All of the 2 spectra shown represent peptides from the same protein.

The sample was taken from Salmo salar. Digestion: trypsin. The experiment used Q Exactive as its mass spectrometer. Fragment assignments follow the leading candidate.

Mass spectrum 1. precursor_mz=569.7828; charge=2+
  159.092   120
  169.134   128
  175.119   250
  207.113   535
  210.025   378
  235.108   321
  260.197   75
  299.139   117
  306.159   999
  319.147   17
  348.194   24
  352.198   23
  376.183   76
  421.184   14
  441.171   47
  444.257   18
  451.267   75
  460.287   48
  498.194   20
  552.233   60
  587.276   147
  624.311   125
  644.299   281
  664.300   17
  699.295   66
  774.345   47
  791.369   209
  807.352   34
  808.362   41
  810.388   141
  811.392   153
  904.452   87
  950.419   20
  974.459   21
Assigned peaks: y3 +NDK = 376.183; y5 +PN = 587.276; y6 +G = 644.299; y7 +F = 791.369; y8 +L = 904.452; b2 +SF = 235.108; b3 +L = 348.194; y7-NH3 = 774.345; a2 = 207.113; internal PNND = 441.171
ID: SFLFGPNNDK - high

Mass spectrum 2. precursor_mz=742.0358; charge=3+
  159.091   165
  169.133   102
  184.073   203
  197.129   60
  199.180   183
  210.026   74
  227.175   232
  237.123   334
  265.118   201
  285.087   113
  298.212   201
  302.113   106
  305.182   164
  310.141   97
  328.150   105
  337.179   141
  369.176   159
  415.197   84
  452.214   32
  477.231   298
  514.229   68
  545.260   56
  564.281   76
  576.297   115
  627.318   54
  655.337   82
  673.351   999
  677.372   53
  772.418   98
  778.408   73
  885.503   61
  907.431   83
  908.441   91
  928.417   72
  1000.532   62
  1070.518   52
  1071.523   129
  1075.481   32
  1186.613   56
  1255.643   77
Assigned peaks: y3 +TGK = 305.182; y5 +GD = 477.231; y6 +V = 576.297; y7 +P = 673.351; y7(2+) = 337.179; y8 +V = 772.418; y9 +L = 885.503; y10 +D = 1000.532; y11 +W = 1186.613; b2 +TY = 265.118; y7-H2O = 655.337; a2 = 237.123; internal VP-CO = 169.133; internal VP = 197.129; internal WD = 302.113; internal PET-H2O = 310.141; internal PET = 328.150; internal PVGD = 369.176; internal IWD = 415.197; internal PETW = 514.229; internal PETWI = 627.318; immonium W = 159.091
ID: TYFPETWIWDLVPVGDTGK - high
Probably co-isolated: LLALYETISQAMK [z=2] - b2 = 227.175; b3 = 298.212; y5 = 564.281; y7 = 778.408; y9 = 1070.518

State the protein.
Alpha-2-macroglobulin (LOC106580937, A0ABM3DLD8).